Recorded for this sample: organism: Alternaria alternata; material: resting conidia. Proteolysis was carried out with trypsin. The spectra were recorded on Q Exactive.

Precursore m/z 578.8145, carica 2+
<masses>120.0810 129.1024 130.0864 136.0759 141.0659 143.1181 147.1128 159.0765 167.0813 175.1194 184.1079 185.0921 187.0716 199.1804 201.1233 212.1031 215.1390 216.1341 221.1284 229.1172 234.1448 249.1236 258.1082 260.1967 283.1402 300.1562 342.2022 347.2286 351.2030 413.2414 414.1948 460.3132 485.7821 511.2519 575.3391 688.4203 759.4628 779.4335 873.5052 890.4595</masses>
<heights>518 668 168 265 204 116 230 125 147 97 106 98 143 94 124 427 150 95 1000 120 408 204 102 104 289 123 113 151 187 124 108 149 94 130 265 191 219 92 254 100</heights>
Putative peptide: ADPNAIDLISK (confidence 99%)
Modified residues: none; Elemental formula: C50H85N13O18; Mass error: +0.8 ppm; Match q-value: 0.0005; Measured neutral mass: 1155.614 Da
Assignments: 129.1024 y1-H2O, 234.1448 y2, 283.1402 PNA internal, 575.3391 y5, 873.5052 y8, 147.1128 y1, 759.4628 y7, 688.4203 y6, 130.0864 y1-NH3, 347.2286 y3, 460.3132 y4, 187.0716 b2, 511.2519 PNAID internal, 159.0765 a2, 413.2414 AIDL internal, 300.1562 AID internal, 342.2022 IDL internal, 216.1341 y2-H2O, 485.7821 y9^2